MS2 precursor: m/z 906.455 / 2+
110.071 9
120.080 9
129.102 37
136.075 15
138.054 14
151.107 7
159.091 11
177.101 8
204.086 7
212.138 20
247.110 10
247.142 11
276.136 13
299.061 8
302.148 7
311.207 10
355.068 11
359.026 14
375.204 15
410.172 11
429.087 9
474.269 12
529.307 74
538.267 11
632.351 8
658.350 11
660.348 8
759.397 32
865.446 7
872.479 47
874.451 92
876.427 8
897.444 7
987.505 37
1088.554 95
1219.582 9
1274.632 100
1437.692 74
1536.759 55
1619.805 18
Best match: KM(+15.99)VYWTDITEPSIGR (99%)
Modifications: oxidation on M2 | Elemental formula: C81H126N20O25S | Explained intensity: 81% | Cleavages seen: 9 of 14 | Protein match: Nidogen-1 (NID1, P14543) | Protein's organism: Homo sapiens | Order not shown by the fragments: K1-M2, P11-R15
Fragment matches: y5 = 529.307; y6 = 658.350; y7 = 759.397; y8 = 872.479; y9 = 987.505; y10 = 1088.554; y11 = 1274.632; y12 = 1437.692; y13 = 1536.759; b2 = 276.136; b3 = 375.204; b4 = 538.267; y14-CH4SO = 1619.805; b2-CH4SO = 212.138; b3-CH4SO = 311.207; b4-CH4SO = 474.269; b5-CH4SO = 660.348; parent-CH4SO^2 = 874.451; parent-H2O^2 = 897.444; int. M(+15.99)V = 247.110; int. M(+15.99)VY = 410.172; imm Y = 136.075; imm W = 159.091

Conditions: The sample was taken from Homo sapiens. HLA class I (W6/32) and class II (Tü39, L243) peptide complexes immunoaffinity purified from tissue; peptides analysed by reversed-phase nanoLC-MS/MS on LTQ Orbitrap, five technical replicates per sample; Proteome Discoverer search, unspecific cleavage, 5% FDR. Conditions of this sample: material: tumor tissue; clinical group: clear cell renal cell carcinoma; extract: HLA class II peptides (Tü39 and L243 immunoprecipitation). No protease step here; the peptides were measured undigested. Acquired on LTQ Orbitrap with HCD.